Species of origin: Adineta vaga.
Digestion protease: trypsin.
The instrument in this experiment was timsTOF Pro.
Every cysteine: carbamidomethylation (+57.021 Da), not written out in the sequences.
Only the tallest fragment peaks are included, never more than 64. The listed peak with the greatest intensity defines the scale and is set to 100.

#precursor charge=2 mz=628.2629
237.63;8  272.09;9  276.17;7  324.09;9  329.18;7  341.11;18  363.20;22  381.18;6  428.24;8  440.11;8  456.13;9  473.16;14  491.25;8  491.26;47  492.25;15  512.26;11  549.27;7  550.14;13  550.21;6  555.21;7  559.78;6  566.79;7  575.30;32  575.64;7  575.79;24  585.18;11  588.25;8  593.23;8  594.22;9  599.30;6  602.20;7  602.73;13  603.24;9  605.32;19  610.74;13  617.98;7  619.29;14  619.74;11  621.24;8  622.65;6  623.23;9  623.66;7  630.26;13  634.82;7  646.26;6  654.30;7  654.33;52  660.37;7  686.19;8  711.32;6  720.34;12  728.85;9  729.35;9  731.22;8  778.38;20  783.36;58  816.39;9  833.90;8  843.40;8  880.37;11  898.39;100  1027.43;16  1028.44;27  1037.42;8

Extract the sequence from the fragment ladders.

The uncharged mass of the precursor at m/z 628.2629 (2+) is 1254.511 Da.

The y series is read from the C-terminus and starts from water plus a proton (19.018):
y2 276.17: +257.15 = a gap, perhaps E + K, or R + T
y3 363.20: +87.03 = S
y4 491.26: +128.06 = Q
y5 654.33: +163.07 = Y
y6 783.36: +129.03 = E
y7 898.39: +115.03 = D
y8 1027.43: +129.04 = E
Going from the last y ion to the whole peptide (MH+): 228.09 = a gap, perhaps M + P, or N + N

b series (read from the N-terminus; start 1.007, a proton):
b 473.16: +472.15 = an open gap
b 602.20: +129.04 = E

These steps get as far as <228.09>EDEYQS<257.15>, leaving the gaps open.

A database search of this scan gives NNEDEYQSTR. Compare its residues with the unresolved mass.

- NN: calculated 228.086, observed 228.09
- TR: calculated 257.149, observed 257.15
Peptide mass: 1254.511 Da (calculated).

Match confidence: confident
Explained peaks: y7 898.39; y6 783.36; y5 654.33; y4 491.26; y3 363.20; b3-NH3 341.11; y8 1027.43; b4 473.16; y7-H2O 880.37; p-NH3²⁺ 619.74; b5-NH3 585.18; b4-NH3 456.13; y2 276.17; b5 602.20